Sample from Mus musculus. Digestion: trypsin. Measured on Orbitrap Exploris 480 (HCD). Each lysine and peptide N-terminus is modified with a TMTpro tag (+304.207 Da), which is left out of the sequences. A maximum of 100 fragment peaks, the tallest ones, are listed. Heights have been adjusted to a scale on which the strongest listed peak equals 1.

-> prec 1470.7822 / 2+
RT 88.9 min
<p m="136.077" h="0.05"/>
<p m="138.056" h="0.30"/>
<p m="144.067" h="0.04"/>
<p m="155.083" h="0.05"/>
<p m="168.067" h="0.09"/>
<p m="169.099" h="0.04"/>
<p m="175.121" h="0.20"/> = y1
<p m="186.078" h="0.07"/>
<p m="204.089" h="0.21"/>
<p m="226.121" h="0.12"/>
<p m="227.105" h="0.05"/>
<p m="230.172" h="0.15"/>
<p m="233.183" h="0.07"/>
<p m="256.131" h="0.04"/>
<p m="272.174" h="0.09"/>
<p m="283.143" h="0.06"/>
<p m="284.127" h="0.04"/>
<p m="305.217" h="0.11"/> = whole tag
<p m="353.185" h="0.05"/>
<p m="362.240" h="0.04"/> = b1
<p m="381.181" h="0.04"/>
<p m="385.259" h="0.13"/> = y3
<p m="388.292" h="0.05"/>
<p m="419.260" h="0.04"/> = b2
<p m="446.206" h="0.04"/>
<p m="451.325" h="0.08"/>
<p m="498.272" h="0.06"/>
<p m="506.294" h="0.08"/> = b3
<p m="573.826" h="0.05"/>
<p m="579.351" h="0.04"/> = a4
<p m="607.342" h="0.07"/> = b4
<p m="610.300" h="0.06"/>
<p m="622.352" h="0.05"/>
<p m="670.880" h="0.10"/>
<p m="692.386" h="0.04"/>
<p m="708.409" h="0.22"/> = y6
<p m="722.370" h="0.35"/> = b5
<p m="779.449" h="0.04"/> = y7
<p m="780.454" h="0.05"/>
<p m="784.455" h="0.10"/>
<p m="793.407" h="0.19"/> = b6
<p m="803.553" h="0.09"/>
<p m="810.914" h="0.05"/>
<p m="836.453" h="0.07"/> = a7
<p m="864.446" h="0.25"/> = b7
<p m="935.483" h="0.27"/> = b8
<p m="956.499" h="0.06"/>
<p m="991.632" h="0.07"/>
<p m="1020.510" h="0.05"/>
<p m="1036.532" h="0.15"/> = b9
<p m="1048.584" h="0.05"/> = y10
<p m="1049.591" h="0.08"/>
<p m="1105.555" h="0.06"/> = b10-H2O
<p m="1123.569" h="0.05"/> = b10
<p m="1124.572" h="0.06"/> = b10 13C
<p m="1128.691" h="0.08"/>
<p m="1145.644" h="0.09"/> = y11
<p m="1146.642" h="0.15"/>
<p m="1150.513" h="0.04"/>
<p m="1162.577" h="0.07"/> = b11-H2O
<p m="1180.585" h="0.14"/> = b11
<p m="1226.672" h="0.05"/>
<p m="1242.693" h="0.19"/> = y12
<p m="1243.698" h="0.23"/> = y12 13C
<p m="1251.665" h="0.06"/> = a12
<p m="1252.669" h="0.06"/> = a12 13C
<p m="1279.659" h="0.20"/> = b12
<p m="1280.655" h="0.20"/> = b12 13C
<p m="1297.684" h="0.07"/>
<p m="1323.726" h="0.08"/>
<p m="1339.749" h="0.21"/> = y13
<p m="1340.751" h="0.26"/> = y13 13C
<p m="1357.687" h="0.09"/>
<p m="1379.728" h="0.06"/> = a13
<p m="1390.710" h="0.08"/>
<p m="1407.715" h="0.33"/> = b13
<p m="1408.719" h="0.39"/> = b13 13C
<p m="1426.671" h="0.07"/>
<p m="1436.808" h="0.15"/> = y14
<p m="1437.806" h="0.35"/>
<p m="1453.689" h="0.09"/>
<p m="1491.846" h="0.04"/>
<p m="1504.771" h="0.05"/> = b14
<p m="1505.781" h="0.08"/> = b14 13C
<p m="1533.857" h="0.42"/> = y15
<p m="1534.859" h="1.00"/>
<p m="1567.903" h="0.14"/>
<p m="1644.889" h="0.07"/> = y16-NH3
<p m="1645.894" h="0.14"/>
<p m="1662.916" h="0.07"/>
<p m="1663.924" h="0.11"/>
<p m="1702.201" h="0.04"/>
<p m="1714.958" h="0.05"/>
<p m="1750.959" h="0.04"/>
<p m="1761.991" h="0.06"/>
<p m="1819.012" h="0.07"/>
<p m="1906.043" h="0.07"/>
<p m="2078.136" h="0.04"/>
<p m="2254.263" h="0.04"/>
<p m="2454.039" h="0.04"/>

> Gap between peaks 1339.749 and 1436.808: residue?
A gap of 97.059 fits proline (P), residue mass 97.053.

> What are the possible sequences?
#1 GGSTDAAATSGVQPPPPPPATAPPEPLR (confident)

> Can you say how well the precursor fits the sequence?
Theoretical m/z 1470.7729; mass error +6.3 ppm.

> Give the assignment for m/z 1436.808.
For m/z 1436.808, the assignment is y14: the last 14 residues (PPPPPATAPPEPLR), charge 1+.